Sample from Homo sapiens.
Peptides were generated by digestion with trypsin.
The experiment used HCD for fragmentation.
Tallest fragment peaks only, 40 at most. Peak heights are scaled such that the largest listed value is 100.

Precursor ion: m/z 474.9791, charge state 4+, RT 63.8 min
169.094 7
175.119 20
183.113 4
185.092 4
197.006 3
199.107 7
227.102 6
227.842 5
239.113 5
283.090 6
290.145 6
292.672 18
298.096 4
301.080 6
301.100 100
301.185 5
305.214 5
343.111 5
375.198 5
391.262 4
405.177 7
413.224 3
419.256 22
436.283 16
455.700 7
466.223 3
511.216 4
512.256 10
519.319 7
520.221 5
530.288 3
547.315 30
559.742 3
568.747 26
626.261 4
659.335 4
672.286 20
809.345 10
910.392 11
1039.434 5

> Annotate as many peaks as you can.
b2 (547.315); y9^2+ (568.747); b1 (419.256); y1 (175.119); y5 (672.286); y7 (910.392); y4 (512.256); y6 (809.345); a2 (519.319); y7^2+ (455.700); int PE-28 (199.107); y6^2+ (405.177); int PE (227.102); whole tag (305.214); int TH (239.113); y8 (1039.434); y3 (375.198); y8^2+ (520.221); int HC(+57.02) (298.096); y8-18^2+ (511.216); a1 (391.262); y10^2+ (626.261); y9-18^2+ (559.742); b2-17 (530.288)

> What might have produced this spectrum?
(+304.21)-NQVDPETHC(+57.02)HAER [very strong, 99%]

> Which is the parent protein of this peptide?
DNA dC->dU-editing enzyme APOBEC-3D (APOBEC3D, Q96AK3), residues 253 to 265 (not unique: other genes encoding it, 1).